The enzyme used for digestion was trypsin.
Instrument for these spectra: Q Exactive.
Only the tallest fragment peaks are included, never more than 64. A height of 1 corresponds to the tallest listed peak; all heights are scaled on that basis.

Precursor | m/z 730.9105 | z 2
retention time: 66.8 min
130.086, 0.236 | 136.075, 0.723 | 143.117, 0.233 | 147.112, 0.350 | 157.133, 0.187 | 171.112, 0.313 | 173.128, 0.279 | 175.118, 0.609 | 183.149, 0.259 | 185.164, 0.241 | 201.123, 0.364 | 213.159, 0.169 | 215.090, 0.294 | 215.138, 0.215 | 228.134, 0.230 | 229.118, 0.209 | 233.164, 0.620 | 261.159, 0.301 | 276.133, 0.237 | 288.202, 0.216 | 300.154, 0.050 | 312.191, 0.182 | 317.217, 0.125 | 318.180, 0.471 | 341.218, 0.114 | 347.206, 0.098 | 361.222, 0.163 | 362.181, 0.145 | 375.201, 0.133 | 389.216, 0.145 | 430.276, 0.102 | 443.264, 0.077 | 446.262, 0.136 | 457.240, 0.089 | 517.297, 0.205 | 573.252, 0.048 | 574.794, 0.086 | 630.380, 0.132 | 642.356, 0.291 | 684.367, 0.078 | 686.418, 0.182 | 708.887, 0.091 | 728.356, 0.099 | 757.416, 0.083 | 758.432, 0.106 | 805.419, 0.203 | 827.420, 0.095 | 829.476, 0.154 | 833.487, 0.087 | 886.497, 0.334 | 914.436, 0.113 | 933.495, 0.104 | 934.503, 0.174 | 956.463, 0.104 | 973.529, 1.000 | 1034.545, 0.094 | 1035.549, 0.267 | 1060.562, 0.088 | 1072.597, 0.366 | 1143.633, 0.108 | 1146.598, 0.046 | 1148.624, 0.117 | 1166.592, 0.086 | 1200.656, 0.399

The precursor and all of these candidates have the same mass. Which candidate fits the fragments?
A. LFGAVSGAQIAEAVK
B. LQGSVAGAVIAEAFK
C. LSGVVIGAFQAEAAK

A, sequence LFGAVSGAQIAEAVK.

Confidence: very high
Annotated peaks:
ion	m/z
y1-NH3	130.086
y1	147.112
int GAV	228.134
a2	233.164
b2	261.159
int FGA	276.133
int EAV	300.154
y3	317.217
b3	318.180
a4	361.222
int FGAV	375.201
b4	389.216
y4	446.262
y5	517.297
y6	630.380
y7	758.432
y8	829.476
y9	886.497
y10	973.529
y11	1072.597
y12	1143.633
y13	1200.656